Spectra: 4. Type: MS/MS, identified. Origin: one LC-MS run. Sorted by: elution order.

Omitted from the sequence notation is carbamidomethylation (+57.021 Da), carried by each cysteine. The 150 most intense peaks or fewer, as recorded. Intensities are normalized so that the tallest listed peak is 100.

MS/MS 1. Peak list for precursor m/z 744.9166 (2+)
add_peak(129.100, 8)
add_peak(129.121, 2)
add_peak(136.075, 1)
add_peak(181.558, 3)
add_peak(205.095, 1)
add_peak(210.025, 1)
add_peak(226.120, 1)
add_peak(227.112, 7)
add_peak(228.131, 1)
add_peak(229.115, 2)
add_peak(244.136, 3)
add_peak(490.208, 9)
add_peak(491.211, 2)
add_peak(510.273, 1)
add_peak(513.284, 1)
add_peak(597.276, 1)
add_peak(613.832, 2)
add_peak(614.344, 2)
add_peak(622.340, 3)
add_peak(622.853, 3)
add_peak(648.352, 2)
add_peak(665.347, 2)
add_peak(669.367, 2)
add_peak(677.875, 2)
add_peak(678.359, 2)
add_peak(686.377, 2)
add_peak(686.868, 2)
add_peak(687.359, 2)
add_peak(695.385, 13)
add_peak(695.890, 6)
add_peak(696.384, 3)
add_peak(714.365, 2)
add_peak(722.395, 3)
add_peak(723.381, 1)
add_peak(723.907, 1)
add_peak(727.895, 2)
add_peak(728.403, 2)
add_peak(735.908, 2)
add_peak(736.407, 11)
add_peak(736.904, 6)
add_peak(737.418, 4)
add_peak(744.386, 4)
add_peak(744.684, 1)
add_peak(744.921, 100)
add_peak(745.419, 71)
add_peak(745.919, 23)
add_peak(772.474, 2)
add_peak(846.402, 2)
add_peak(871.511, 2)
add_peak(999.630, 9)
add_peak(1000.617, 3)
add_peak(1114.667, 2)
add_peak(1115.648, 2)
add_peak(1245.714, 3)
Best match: SRMDKVERLKQV
Match confidence: very strong
Precursor error: -3.7 ppm | Explained intensity: 75% | Taxon: Homo sapiens | Observed mass: 1487.819 Da
Labelled peaks:
ion	m/z
y6	772.474
y8	999.630
y9	1114.667
y10	1245.714
b2	244.136
b4	490.208
b7	846.402
b10++	622.340
b11++	686.377
y2-NH3	229.115
y10-H2O++	614.344
b2-NH3	227.112
b10-NH3++	613.832
b11-NH3++	677.875
precursor-H2O++	735.908
precursor-NH3++	736.407
precursor++	744.921
b4 isotope	491.211
precursor-NH3++ isotope	736.904
precursor++ isotope	745.419
precursor++ 2nd isotope	745.919

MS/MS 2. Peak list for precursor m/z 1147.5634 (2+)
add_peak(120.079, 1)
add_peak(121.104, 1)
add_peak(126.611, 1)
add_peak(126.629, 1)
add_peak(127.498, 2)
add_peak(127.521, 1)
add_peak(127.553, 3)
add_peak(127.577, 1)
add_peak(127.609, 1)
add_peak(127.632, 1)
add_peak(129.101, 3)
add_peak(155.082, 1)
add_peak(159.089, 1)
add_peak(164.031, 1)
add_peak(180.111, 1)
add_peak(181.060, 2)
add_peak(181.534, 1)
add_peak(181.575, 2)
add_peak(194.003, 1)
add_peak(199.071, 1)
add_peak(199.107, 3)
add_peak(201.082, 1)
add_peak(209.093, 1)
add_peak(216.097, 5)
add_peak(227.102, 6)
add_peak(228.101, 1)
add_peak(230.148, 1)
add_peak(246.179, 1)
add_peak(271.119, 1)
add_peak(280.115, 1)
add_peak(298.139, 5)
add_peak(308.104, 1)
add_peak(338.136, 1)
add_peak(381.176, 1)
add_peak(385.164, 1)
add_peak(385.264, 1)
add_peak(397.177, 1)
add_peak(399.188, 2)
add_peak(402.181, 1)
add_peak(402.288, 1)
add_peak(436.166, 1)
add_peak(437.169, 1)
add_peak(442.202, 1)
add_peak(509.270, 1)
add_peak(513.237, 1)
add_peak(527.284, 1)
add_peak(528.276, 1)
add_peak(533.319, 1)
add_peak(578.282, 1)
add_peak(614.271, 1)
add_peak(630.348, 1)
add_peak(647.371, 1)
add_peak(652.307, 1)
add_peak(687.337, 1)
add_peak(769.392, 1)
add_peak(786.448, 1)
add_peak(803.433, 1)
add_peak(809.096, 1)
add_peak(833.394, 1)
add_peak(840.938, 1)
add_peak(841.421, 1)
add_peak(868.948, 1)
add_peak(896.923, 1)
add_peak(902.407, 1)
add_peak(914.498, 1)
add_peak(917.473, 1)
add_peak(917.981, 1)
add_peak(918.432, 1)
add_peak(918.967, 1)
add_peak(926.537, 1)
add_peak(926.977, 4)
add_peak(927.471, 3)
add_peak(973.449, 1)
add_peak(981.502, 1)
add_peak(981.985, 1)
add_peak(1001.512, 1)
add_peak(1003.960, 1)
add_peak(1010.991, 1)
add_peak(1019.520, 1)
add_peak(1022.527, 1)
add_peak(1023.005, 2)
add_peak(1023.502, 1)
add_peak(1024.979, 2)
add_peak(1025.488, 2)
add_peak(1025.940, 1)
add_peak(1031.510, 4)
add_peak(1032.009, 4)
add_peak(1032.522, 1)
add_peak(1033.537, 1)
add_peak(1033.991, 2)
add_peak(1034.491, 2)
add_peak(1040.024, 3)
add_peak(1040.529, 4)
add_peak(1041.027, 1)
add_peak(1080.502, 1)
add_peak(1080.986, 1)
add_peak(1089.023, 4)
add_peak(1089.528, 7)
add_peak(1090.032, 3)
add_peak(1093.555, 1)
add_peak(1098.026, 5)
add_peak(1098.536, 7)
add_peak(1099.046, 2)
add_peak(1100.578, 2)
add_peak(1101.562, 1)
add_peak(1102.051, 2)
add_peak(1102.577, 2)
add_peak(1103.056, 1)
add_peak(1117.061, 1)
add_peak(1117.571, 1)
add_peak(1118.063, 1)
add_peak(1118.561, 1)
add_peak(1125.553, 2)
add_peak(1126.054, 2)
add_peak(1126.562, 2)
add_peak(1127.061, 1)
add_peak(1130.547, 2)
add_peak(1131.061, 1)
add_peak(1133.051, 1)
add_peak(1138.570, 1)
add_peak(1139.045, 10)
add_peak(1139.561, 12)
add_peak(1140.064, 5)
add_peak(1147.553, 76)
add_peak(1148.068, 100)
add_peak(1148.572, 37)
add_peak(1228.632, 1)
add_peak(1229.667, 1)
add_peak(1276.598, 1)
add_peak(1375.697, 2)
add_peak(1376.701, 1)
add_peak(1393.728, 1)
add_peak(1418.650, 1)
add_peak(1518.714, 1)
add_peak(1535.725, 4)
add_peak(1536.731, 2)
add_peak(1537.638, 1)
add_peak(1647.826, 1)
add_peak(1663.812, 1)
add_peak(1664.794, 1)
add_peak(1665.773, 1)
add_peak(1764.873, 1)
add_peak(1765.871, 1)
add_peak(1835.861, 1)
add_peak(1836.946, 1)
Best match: SQPEATKCFQWQRNMRKV
Match confidence: very strong
Precursor error: -3.7 ppm | Explained intensity: 22% | Taxon: Homo sapiens | Observed mass: 2293.112 Da
Labelled peaks:
ion	m/z
y2	246.179
y3	402.288
y4	533.319
y5	647.371
y12++	840.938
y14++	926.977
y16++	1040.024
b2	216.097
b4	442.202
b5	513.237
b6	614.271
b8	902.407
b16++	1024.979
b17++	1089.023
y5-NH3	630.348
y6-NH3	786.448
y7-NH3	914.498
y8-NH3	1100.578
y9-NH3	1228.632
y10-NH3	1375.697
y11-NH3	1535.725
y12-NH3	1663.812
y13-NH3	1764.873
y14-H2O++	917.981
y16-NH3++	1031.510
b2-NH3	199.071
b17-NH3++	1080.502
precursor-H2O++	1138.570
precursor-NH3++	1139.045
internal-PEA	298.139
internal-PEAT	399.188
internal-CFQ	436.166
internal-PEATK	527.284
imm. F	120.079
imm. W	159.089
internal-CFQ isotope	437.169
y14++ isotope	927.471
b16++ isotope	1025.488
y16-NH3++ isotope	1032.009
y16++ isotope	1040.529
y16++ 2nd isotope	1041.027
b17++ isotope	1089.528
b17++ 2nd isotope	1090.032
y10-NH3 isotope	1376.701
y11-NH3 isotope	1536.731
y13-NH3 isotope	1765.871

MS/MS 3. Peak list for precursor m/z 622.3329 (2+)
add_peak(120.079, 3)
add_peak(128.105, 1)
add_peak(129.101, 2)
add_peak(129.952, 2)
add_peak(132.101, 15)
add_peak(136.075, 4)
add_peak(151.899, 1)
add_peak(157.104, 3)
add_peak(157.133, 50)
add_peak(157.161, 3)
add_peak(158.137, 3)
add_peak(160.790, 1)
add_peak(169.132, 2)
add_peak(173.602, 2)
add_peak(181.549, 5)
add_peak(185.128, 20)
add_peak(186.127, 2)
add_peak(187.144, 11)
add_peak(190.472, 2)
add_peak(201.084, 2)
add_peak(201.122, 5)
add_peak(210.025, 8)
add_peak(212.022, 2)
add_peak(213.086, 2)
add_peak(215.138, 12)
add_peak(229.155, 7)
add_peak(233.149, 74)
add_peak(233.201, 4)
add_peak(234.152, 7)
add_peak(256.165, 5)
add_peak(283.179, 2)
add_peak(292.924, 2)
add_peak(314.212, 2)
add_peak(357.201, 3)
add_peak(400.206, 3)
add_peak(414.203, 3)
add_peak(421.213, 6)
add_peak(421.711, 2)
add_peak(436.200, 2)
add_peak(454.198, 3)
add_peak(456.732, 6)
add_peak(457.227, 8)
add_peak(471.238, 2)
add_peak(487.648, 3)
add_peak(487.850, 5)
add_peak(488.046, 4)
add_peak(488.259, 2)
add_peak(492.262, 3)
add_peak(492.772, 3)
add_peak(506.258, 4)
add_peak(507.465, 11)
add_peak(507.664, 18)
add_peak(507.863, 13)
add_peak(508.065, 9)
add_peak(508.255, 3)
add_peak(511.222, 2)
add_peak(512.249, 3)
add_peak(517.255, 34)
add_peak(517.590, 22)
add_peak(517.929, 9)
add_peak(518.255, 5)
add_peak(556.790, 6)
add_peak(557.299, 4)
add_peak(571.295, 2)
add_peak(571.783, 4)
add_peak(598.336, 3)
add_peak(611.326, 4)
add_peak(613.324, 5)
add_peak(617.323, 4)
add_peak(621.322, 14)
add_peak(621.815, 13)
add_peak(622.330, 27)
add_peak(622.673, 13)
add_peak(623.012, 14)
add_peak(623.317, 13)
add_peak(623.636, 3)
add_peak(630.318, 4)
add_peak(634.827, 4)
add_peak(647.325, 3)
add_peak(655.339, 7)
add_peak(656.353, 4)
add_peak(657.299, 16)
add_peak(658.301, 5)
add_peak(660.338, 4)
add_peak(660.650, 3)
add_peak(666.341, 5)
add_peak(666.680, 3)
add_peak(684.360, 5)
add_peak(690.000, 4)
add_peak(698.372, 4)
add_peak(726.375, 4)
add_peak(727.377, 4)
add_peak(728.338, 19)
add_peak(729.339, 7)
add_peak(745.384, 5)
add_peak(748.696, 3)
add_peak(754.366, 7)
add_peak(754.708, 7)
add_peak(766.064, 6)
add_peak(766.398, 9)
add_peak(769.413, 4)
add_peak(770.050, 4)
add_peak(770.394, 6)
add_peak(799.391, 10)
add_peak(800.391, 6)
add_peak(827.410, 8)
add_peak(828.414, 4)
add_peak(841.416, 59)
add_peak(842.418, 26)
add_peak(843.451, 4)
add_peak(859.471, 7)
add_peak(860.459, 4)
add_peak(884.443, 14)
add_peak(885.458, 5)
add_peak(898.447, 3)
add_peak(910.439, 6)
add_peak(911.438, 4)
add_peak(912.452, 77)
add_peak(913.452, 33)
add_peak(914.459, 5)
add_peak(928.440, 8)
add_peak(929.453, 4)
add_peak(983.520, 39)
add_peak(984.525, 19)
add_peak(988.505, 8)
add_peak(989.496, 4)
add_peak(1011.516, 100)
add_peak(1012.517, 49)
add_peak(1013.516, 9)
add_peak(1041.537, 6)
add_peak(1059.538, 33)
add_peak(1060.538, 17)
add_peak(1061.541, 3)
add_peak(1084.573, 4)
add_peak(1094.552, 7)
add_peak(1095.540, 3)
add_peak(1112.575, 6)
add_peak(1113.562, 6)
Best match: AIAENRADAVTL
Match confidence: very strong
Precursor error: -4.5 ppm | Explained intensity: 55% | Taxon: Homo sapiens | Observed mass: 1242.651 Da
Labelled peaks:
ion	m/z
y1	132.101
y2	233.149
y8	859.471
y9	988.505
y10	1059.538
b2	185.128
b3	256.165
b6	655.339
b7	726.375
b8	841.416
b8++	421.213
b9	912.452
b9++	456.732
b10	1011.516
b10++	506.258
b11	1112.575
b11++	556.790
y2-H2O	215.138
y3-H2O	314.212
y10-H2O	1041.537
b11-H2O	1094.552
b11-NH3	1095.540
a2	157.133
a10	983.520
a11	1084.573
precursor-H2O++	613.324
internal-VT	201.122
a2 isotope	158.137
y2 isotope	234.152
b8++ isotope	421.711
b8 isotope	842.418
b9 isotope	913.452
b9 2nd isotope	914.459
a10 isotope	984.525
b10 isotope	1012.517
b10 2nd isotope	1013.516
y10 isotope	1060.538
y10 2nd isotope	1061.541

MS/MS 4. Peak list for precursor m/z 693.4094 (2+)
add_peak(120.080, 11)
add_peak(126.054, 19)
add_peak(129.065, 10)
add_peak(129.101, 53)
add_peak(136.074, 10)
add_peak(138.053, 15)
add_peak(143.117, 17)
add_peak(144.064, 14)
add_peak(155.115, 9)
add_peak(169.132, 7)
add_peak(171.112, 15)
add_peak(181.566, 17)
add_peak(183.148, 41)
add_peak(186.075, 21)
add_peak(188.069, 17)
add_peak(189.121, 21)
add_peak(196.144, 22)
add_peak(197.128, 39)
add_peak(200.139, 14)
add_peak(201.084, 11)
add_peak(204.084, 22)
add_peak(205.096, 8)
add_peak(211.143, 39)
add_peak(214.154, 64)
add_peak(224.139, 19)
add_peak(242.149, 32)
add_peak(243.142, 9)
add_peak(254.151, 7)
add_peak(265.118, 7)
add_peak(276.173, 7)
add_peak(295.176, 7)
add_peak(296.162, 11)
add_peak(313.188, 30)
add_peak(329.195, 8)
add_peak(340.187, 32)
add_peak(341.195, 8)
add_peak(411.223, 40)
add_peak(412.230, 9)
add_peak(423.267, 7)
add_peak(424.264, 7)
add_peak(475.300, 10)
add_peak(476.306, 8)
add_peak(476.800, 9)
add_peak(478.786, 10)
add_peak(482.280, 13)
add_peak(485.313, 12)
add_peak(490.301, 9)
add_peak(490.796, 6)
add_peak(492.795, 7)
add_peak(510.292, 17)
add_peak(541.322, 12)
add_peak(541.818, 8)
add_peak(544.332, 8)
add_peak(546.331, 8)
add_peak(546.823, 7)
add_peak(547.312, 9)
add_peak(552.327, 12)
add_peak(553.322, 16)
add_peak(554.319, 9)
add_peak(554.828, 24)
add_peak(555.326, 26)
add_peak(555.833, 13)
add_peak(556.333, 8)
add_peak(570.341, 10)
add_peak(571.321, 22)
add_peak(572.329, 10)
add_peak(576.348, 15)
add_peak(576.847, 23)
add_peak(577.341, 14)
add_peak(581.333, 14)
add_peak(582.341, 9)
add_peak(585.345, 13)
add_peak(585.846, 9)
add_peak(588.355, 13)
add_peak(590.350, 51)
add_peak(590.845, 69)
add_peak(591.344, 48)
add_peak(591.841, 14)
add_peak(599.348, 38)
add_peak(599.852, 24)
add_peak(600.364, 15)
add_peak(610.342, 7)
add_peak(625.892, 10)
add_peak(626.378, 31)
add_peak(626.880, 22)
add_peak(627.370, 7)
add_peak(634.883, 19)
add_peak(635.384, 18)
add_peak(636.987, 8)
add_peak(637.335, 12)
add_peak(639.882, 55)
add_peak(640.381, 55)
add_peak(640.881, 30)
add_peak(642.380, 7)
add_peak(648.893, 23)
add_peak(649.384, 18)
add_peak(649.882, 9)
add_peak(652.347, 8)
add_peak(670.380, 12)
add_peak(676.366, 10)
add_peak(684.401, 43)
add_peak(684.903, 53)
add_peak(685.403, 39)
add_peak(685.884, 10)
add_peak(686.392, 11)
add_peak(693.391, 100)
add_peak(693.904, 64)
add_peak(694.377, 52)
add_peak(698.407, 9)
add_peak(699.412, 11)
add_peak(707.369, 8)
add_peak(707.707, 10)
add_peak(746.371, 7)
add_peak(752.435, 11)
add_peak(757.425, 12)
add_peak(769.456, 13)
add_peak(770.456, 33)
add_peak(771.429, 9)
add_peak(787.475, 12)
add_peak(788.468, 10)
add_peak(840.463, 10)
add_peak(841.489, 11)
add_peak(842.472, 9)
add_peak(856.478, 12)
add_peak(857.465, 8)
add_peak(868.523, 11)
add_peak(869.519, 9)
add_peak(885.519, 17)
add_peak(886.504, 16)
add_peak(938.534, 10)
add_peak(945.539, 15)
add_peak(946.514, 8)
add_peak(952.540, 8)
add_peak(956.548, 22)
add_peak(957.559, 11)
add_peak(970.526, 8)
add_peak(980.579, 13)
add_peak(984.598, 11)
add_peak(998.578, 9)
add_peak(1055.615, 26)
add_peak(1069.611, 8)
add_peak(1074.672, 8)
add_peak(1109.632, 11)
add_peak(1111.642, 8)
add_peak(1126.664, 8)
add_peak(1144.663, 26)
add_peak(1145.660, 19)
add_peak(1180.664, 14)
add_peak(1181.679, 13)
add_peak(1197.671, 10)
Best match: QLAKFKAPLEAVA
Match confidence: very strong
Precursor error: -2.6 ppm | Explained intensity: 49% | Taxon: Homo sapiens | Observed mass: 1384.804 Da
Labelled peaks:
ion	m/z
y2	189.121
y6	599.348
y7	670.380
y9	945.539
y11	1144.663
b2	242.149
b3	313.188
b5	588.355
b7	787.475
b10	1126.664
b12++	648.893
y2-H2O	171.112
y6-H2O	581.333
y10-H2O	1055.615
b2-H2O	224.139
b3-H2O	295.176
b3-NH3	296.162
b4-H2O	423.267
b4-NH3	424.264
b5-H2O	570.341
b5-NH3	571.321
b6-NH3	699.412
b7-NH3	770.456
b9-NH3	980.579
b9-H2O++	490.301
b9-NH3++	490.796
b10-NH3	1109.632
b10-H2O++	554.828
b10-NH3++	555.326
b11-NH3	1180.664
b11-H2O++	590.350
b11-NH3++	590.845
b12-H2O++	639.882
b12-NH3++	640.381
a2	214.154
precursor-H2O++	684.401
precursor-NH3++	684.903
internal-PL-CO	183.148
internal-AK	200.139
internal-PL	211.143
internal-KF	276.173
internal-PLE	340.187
internal-APLE	411.223
internal-PLEAV	510.292
imm. F	120.080
internal-APLE isotope	412.230
b10-NH3++ isotope	555.833
b10-NH3++ 2nd isotope	556.333
b5-NH3 isotope	572.329
y6-H2O isotope	582.341
b11-NH3++ isotope	591.344
b11-NH3++ 2nd isotope	591.841
b12-NH3++ isotope	640.881
precursor-NH3++ isotope	685.403
y11 isotope	1145.660

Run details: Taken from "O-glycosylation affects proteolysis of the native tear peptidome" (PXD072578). Sample from Homo sapiens. Experimental condition: material: tear fluid; extract: endogenous peptides (10 kDa filtrate). The workflow contained no protease digestion step. Fragmentation by HCD; spectra measured on Orbitrap Eclipse.